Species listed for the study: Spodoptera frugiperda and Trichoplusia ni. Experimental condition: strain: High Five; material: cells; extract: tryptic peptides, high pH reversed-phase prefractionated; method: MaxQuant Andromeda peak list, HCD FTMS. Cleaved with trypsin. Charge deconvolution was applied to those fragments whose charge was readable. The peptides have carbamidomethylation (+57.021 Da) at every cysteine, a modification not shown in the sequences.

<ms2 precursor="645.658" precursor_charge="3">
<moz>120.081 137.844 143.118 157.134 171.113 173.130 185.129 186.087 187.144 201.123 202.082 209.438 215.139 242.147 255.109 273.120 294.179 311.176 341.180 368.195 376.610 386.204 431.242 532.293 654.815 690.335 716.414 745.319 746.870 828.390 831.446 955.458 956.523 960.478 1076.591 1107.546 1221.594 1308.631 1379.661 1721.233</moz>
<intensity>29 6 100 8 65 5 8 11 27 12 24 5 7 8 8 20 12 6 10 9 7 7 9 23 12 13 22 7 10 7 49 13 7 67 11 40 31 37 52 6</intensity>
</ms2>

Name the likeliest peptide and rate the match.
GLANSLASNFEDAITHFK
ID confidence: 99%
Also possible: n/a

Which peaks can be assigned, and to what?
294.179 = y2, 431.242 = y3, 532.293 = y4, 716.414 = y6, 831.446 = y7, 960.478 = y8, 1107.546 = y9, 1221.594 = y10, 1308.631 = y11, 654.815 = y11^2, 1379.661 = y12, 690.335 = y12^2, 746.870 = y13^2, 171.113 = b2, 242.147 = b3, 143.118 = a2, 157.134 = internal-LA-CO, 173.130 = internal-SL-CO, 185.129 = internal-LA, 186.087 = internal-AN, 187.144 = internal-IT-CO, 201.123 = internal-SL, 202.082 = internal-NS, 215.139 = internal-IT, 255.109 = internal-ANS-H2O, 273.120 = internal-ANS, 386.204 = internal-LANS, 120.081 = F immonium

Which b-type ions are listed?
b2 and b3.

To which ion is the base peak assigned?
The m/z 143.118 peak is a2, meaning the first 2 residues (GL), charge 1+, minus CO.

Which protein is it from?
Nuclear autoantigenic sperm protein (LOC113494711, A0A7E5VL75, Trichoplusia ni), residues 256 to 273.